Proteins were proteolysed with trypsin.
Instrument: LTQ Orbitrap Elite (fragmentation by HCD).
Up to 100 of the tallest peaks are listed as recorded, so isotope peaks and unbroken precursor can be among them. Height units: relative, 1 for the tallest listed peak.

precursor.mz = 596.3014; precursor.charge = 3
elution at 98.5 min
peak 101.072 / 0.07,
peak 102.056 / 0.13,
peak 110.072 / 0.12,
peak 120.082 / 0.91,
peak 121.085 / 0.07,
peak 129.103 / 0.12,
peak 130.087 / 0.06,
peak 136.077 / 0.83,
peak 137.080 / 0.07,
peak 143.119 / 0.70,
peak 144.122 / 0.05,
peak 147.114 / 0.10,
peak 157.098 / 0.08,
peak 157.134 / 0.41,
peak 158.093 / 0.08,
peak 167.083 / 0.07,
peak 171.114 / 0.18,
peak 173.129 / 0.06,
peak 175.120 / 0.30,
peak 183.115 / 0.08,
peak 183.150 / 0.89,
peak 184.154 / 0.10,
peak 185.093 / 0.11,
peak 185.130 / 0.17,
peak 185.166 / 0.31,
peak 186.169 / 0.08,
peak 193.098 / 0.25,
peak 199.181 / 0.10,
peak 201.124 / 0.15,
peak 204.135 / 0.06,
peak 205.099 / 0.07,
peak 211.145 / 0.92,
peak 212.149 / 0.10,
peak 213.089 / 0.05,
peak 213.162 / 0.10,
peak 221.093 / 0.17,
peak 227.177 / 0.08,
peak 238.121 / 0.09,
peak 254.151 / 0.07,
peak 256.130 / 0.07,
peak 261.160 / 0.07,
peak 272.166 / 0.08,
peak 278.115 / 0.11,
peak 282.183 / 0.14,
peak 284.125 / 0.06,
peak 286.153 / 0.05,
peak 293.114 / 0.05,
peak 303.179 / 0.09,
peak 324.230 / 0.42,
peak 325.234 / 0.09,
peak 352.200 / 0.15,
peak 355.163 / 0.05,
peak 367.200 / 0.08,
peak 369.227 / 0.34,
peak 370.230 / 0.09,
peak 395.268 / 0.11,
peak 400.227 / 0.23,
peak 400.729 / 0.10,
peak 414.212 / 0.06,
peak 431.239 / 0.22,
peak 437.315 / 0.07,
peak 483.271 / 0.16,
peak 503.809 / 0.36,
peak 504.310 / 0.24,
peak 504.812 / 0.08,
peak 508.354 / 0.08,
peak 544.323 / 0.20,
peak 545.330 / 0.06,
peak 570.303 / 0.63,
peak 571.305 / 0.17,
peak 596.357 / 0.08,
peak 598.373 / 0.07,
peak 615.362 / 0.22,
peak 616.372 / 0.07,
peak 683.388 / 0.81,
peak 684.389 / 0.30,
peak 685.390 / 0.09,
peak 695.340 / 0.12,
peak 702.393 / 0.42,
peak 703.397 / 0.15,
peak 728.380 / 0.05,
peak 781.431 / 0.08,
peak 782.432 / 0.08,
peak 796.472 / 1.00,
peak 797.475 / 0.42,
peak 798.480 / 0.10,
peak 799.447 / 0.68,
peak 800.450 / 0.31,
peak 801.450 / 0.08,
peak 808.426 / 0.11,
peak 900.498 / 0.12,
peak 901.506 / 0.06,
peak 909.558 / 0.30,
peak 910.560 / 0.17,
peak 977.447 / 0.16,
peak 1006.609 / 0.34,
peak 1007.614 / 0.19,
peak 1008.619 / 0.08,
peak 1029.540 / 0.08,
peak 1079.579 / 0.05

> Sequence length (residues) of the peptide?
Its length is 16 residues.

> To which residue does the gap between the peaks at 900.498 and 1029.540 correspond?
A gap of 129.042 fits glutamate (E), residue mass 129.043.

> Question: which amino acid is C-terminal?
It is arginine (R).

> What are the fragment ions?
* 175.12 = y1
* 303.18 = y2
* 431.24 = y3
* 544.32 = y4
* 615.36 = y5
* 702.39 = y6
* 799.45 = y7
* 400.23 = y7++
* 900.50 = y8
* 1029.54 = y9
* 171.11 = b2
* 158.09 = y1-NH3
* 286.15 = y2-NH3
* 414.21 = y3-NH3
* 781.43 = y7-H2O
* 143.12 = a2
* 238.12 = int(PSA-H2O)
* 256.13 = int(PSA)
* 278.12 = int(GYG)
* 101.07 = immonium Q
* 102.06 = immonium E
* 120.08 = immonium F
* 136.08 = immonium Y
* 121.09 = immonium F M+1
* 137.08 = immonium Y M+1
* 144.12 = a2 M+1
* 400.73 = y7++ M+1
* 545.33 = y4 M+1
* 703.40 = y6 M+1
* 782.43 = y7-H2O M+1
* 800.45 = y7 M+1
* 801.45 = y7 M+2
* 901.51 = y8 M+1

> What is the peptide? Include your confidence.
{"GIFGYGYETPSAIQQR": 0.99}
Another precursor seems to contribute: ALPLLLSNPPR (2+, m/z 595.87): b2 185.13, b3 282.18, y3 369.23, b4 395.27, y4 483.27, b5 508.35, y5 570.30, y6 683.39, y7 796.47, y8 909.56, y9 1006.61